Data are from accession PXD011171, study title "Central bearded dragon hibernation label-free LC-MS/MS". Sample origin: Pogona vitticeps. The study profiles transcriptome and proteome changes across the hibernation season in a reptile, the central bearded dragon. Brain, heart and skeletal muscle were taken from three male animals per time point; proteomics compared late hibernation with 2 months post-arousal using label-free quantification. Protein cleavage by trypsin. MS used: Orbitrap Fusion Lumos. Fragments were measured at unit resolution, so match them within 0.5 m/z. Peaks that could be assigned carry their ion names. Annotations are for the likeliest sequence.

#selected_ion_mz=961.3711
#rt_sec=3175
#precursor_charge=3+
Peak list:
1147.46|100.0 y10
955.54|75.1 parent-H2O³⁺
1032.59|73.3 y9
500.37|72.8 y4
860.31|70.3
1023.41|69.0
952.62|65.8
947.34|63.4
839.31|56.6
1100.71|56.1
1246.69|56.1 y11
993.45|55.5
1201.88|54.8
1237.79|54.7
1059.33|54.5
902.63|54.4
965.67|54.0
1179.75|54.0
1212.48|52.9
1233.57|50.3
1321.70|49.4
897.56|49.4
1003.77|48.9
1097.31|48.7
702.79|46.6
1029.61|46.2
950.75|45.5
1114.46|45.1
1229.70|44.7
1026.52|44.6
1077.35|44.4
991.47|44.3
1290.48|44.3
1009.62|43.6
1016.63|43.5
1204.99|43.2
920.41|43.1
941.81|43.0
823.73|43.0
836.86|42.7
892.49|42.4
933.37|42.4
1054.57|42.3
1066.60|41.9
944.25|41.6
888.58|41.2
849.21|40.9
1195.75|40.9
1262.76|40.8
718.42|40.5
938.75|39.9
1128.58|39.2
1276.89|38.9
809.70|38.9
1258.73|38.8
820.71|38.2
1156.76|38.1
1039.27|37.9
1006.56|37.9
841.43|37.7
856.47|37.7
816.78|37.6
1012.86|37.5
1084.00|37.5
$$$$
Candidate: NC[Carbamidomethyl]FEGC[Carbamidomethyl]QC[Carbamidomethyl]NDGYMVDGDTC[Carbamidomethyl]VPIDR - 90%
Modifications: carbamidomethylation on C2, carbamidomethylation on C6, carbamidomethylation on C8 and carbamidomethylation on C19; Mass error: +1.5 ppm; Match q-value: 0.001; Source protein: IgGFc-binding protein-like (LOC110091486, A0A6J0VEL6); Neutral mass: 2881.091 Da